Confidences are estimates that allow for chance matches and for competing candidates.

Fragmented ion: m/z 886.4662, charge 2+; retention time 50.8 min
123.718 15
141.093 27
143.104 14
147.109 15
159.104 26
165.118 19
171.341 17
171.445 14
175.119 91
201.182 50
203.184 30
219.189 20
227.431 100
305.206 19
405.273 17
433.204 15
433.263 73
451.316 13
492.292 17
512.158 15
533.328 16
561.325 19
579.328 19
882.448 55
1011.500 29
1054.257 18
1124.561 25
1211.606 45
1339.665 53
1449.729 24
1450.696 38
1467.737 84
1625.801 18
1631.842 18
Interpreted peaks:
y1 +R 175.119
y4 +FVA 492.292
y5 +S 579.328
y8 +TAM 882.448
y9 +E 1011.500
y10 +L 1124.561
y11 +S 1211.606
y12 +Q 1339.665
b1 +[+304.2054]-Q 433.263
b2 +Q 561.325
a1 405.273
a2 533.328
Sequences that fit:
1. [+304.2054]-QQSLETAMSFVAR [secure]
Mods: an iTRAQ 8-plex tag on the N-terminus; Elemental formula: C69[13C]7H126N21[15N]O24S; Bond coverage: 8 of 12; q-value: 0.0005; Measured neutral mass: 1770.918 Da; Residues whose order the peaks leave open: T6-M8, F10-A12

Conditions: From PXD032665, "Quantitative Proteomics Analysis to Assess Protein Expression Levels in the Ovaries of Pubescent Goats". Taxonomy: Capra hircus. Conditions of this sample: strain: Anhui white goat; material: ovary; itraq mix: prepubertal and pubertal ovaries. The digest was prepared with trypsin. MS used: Q Exactive HF.